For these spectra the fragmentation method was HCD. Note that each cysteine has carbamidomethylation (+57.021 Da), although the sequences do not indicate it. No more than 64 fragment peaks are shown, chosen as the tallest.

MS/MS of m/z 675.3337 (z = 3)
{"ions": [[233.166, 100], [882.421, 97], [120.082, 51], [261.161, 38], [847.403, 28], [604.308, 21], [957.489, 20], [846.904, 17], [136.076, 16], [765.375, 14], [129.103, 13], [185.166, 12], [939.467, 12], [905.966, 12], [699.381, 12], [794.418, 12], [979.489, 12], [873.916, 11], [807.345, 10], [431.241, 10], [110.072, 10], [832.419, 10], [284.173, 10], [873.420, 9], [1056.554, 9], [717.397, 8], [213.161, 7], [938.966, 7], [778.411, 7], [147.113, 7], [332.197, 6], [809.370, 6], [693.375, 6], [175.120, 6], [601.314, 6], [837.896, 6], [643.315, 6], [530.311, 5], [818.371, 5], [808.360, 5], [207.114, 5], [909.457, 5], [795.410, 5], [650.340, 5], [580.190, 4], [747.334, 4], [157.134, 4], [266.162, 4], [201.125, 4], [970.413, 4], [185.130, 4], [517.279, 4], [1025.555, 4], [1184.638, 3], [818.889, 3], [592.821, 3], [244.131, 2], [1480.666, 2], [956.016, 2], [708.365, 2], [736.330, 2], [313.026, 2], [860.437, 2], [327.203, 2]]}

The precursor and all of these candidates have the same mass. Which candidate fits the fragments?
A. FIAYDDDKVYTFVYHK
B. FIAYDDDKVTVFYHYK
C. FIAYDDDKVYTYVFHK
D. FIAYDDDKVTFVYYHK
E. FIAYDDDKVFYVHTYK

C - FIAYDDDKVYTYVFHK. Matched b and y fragment ions: 15 for A, 12 for B, 17 for C, 13 for D and 12 for E.

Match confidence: 0.99
Ion assignments:
  147.113 y1
  284.173 y2
  431.241 y3
  530.311 y4
  693.375 y5
  794.418 y6
  957.489 y7
  1056.554 y8
  1184.638 y9
  592.821 y9²⁺
  650.340 y10²⁺
  765.375 y12²⁺
  846.904 y13²⁺
  882.421 y14²⁺
  938.966 y15²⁺
  261.161 b2
  332.197 b3
  129.103 y1-H2O
  266.162 y2-H2O
  939.467 y7-H2O
  837.896 y13-H2O²⁺
  873.420 y14-H2O²⁺
  873.916 y14-NH3²⁺
  233.166 a2
  157.134 internal-IA-CO
  185.130 internal-IA
  244.131 internal-DK
  110.072 imm(H)
  120.082 imm(F)
  136.076 imm(Y)
  847.403 y13²⁺ isotope